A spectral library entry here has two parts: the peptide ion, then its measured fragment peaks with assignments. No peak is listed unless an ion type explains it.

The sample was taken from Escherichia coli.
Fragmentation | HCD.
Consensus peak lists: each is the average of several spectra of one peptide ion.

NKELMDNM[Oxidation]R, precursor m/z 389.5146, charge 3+
- peak_mz: 84.045 ab: 26 ann: immonium E-H2O
- peak_mz: 84.081 ab: 56 ann: immonium K-NH3
- peak_mz: 86.097 ab: 100 ann: immonium L/I
- peak_mz: 87.056 ab: 12 ann: a(1)
- peak_mz: 88.040 ab: 21 ann: immonium D
- peak_mz: 102.055 ab: 17 ann: immonium E
- peak_mz: 104.053 ab: 73 ann: immonium M
- peak_mz: 175.119 ab: 23 ann: y(1)
- peak_mz: 226.119 ab: 6 ann: b(2)-NH3
- peak_mz: 243.147 ab: 8 ann: b(2)
- peak_mz: 258.156 ab: 6 ann: y(2)-CH4SO
- peak_mz: 322.154 ab: 6 ann: y(2)
- peak_mz: 354.177 ab: 6 ann: b(3)-H2O
- peak_mz: 372.194 ab: 27 ann: y(3)-CH4SO
- peak_mz: 436.197 ab: 13 ann: y(3)
- peak_mz: 467.262 ab: 6 ann: b(4)-H2O
- peak_mz: 468.249 ab: 4 ann: b(4)-NH3
- peak_mz: 485.273 ab: 23 ann: b(4)
- peak_mz: 487.226 ab: 37 ann: y(4)-CH4SO
- peak_mz: 534.200 ab: 5 ann: y(4)-NH3
- peak_mz: 551.225 ab: 27 ann: y(4)
Est. probability: 99%

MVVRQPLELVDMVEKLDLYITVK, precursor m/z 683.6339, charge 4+
- peak_mz: 197.130 ab: 9 ann: internal IT-H2O
- peak_mz: 199.146 ab: 10 ann: internal VV
- peak_mz: 201.125 ab: 11 ann: internal TV
- peak_mz: 203.122 ab: 100 ann: a(2)
- peak_mz: 211.145 ab: 9 ann: internal PL
- peak_mz: 213.161 ab: 11 ann: internal LV
- peak_mz: 215.104 ab: 7 ann: internal VD
- peak_mz: 215.140 ab: 24 ann: internal IT
- peak_mz: 219.081 ab: 9 ann: internal DM-CO
- peak_mz: 226.120 ab: 9 ann: internal QP
- peak_mz: 229.156 ab: 25 ann: y(2)-NH3
- peak_mz: 231.118 ab: 35 ann: b(2)
- peak_mz: 246.183 ab: 17 ann: y(2)
- peak_mz: 247.077 ab: 14 ann: internal DM
- peak_mz: 307.678 ab: 20 ann: b(5)^2
- peak_mz: 328.189 ab: 11 ann: internal LVD
- peak_mz: 347.231 ab: 31 ann: y(3)
- peak_mz: 460.316 ab: 12 ann: y(4)
- peak_mz: 477.269 ab: 16 ann: b(8)^2
- peak_mz: 486.289 ab: 12 ann: b(4)
- peak_mz: 546.840 ab: 11 ann: y(9)^2
- peak_mz: 586.352 ab: 8 ann: a(5)
- peak_mz: 611.362 ab: 8 ann: y(10)^2
- peak_mz: 614.348 ab: 62 ann: b(5)
- peak_mz: 623.381 ab: 14 ann: y(5)
- peak_mz: 660.896 ab: 12 ann: y(11)^2
- peak_mz: 726.417 ab: 25 ann: y(12)^2
- peak_mz: 736.466 ab: 15 ann: y(6)
- peak_mz: 783.930 ab: 43 ann: y(13)^2
- peak_mz: 824.485 ab: 21 ann: b(7)
- peak_mz: 833.466 ab: 27 ann: y(14)^2
- peak_mz: 834.476 ab: 44 ann: y(21)^3
- peak_mz: 851.493 ab: 30 ann: y(7)
- peak_mz: 867.500 ab: 17 ann: y(22)^3
- peak_mz: 890.007 ab: 18 ann: y(15)^2
- peak_mz: 925.530 ab: 8 ann: a(8)
- peak_mz: 945.516 ab: 9 ann: y(16)-H2O^2
- peak_mz: 953.529 ab: 67 ann: b(8)
- peak_mz: 964.577 ab: 40 ann: y(8)
- peak_mz: 1050.599 ab: 18 ann: y(18)-H2O^2
- peak_mz: 1066.613 ab: 25 ann: b(9)
- peak_mz: 1092.673 ab: 24 ann: y(9)
- peak_mz: 1221.715 ab: 35 ann: y(10)
- peak_mz: 1320.781 ab: 14 ann: y(11)
- peak_mz: 1566.853 ab: 8 ann: y(13)
Est. probability: 99%